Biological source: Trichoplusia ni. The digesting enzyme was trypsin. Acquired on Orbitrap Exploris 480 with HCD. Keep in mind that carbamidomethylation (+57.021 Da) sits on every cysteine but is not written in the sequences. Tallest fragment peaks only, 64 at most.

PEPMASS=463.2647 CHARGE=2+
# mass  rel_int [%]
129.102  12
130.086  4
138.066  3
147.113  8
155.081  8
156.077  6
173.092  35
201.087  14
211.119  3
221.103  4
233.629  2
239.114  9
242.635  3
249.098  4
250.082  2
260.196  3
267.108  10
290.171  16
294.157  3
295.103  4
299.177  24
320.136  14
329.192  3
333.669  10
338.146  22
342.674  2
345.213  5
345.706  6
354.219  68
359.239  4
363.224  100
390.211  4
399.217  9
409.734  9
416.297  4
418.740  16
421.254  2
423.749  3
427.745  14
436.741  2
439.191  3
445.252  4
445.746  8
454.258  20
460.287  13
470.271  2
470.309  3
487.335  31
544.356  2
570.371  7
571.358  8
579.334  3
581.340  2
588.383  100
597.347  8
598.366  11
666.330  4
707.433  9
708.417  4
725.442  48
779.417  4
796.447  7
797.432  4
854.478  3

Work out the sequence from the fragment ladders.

Neutral precursor mass: 924.515 Da, from m/z 463.2647 at charge 2+.

We read the y series from the C-terminus, starting from water plus a proton (19.018):
y1 147.113: +128.095 = K
y2 260.196: +113.083 = L/I
y3 416.297: +156.101 = R
y4 487.335: +71.038 = A
y5 588.383: +101.048 = T
y6 725.442: +137.059 = H
y7 854.478: +129.036 = E
How far from the last y ion to MH+? 71.04 = A

b series read N-terminus first; origin at a proton (1.007):
b2 201.087: +200.080 = possibly A + E
b3 338.146: +137.059 = H
b4 439.191: +101.045 = T
b6 666.330: +227.139 = possibly A + R, or L/I + N, or Q + V
b7 779.417: +113.087 = L/I
Gap between the last b ion and the whole peptide (MH+, less water): 128.09 = K

The matching peptide is AEHTARLK; 924.514 Da is its calculated mass. Note that the steps do not separate L from I.

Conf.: 0.99
Fragment ions: y1 = 147.113, y2 = 260.196, y3 = 416.297, y4 = 487.335, y5 = 588.383, y6 = 725.442, y6^2 = 363.224, y7 = 854.478, y7^2 = 427.745, b2 = 201.087, b3 = 338.146, b4 = 439.191, b6 = 666.330, b6^2 = 333.669, b7 = 779.417, b7^2 = 390.211, y1-18 = 129.102, y1-17 = 130.086, y4-17 = 470.309, y5-18 = 570.371, y5-17 = 571.358, y6-18 = 707.433, y6-17 = 708.417, y6-18^2 = 354.219, y7-18^2 = 418.740, b3-18 = 320.136, a2 = 173.092, prec-18^2 = 454.258, internal-HT-28 = 211.119, internal-HT-18 = 221.103, internal-HT = 239.114, internal-EH-18 = 249.098, internal-EH = 267.108, internal-TAR = 329.192